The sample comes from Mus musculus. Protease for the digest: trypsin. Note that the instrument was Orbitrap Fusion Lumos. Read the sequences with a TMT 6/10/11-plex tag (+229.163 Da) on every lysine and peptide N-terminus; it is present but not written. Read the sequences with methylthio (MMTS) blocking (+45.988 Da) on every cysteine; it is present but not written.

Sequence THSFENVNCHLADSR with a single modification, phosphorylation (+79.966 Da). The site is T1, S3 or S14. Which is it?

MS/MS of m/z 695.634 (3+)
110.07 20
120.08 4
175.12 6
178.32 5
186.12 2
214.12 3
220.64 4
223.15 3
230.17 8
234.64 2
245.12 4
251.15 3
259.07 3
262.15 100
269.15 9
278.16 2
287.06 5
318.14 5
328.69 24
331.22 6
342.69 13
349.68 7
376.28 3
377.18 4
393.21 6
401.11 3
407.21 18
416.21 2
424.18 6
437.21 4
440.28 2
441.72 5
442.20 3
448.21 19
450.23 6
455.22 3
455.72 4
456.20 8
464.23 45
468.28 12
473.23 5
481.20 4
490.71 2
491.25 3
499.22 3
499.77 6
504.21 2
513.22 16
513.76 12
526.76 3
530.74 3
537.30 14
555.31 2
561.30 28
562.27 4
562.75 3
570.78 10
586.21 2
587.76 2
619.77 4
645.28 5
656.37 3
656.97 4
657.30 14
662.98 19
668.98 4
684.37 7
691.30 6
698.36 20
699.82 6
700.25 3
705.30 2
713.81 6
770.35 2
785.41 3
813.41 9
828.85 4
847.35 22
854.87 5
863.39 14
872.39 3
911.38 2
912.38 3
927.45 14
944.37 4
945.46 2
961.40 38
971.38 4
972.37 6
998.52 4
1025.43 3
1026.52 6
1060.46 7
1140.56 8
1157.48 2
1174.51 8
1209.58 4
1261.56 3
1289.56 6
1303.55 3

The evidence from b2++ at 234.64, b1 at 331.22 and b2 at 468.28 fits S3 and not T1. Looking at y2 at 262.15, y5 at 561.30 and y8 at 961.40, the match is with S3, not with S14. Assigned site S3: THS[Phospho]FENVNCHLADSR.

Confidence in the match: confident, 99%
Annotated peaks:
110.07,immonium H
120.08,immonium F
175.12,y1
186.12,internal NV-CO
214.12,internal NV
223.15,internal HL-CO
230.17,cleaved tag
234.64,b2++
245.12,y2-NH3
251.15,internal HL
259.07,internal CH-CO
262.15,y2
269.15,b3-H3PO4++
287.06,internal CH
318.14,b3++
331.22,b1
342.69,b4-H3PO4++
349.68,y6++
377.18,y3
401.11,internal NCH
407.21,b5-H3PO4++
424.18,y7++
437.21,internal HLAD
440.28,a2
448.21,y4
456.20,b5++
464.23,b6-H3PO4++
468.28,b2
481.20,y8++
504.21,b6-H2O++
513.22,b6++
513.76,b7-H3PO4++
530.74,y9++
537.30,b3-H3PO4
561.30,y5
562.75,b7++
570.78,b8-H3PO4++
587.76,y10++
619.77,b8++
645.28,b9-H3PO4++
662.98,precursor-H3PO4+++
684.37,b4-H3PO4
698.36,y6
713.81,b10-H3PO4++
770.35,b11-H3PO4++
813.41,b5-H3PO4
828.85,y14-H3PO4++
847.35,y7
863.39,b13-H3PO4++
911.38,b5
912.38,b13++
927.45,b6-H3PO4
944.37,y8-NH3
961.40,y8
1025.43,b6
1026.52,b7-H3PO4
1060.46,y9
1140.56,b8-H3PO4
1157.48,y10-NH3
1174.51,y10
1289.56,b9-H3PO4
1303.55,y11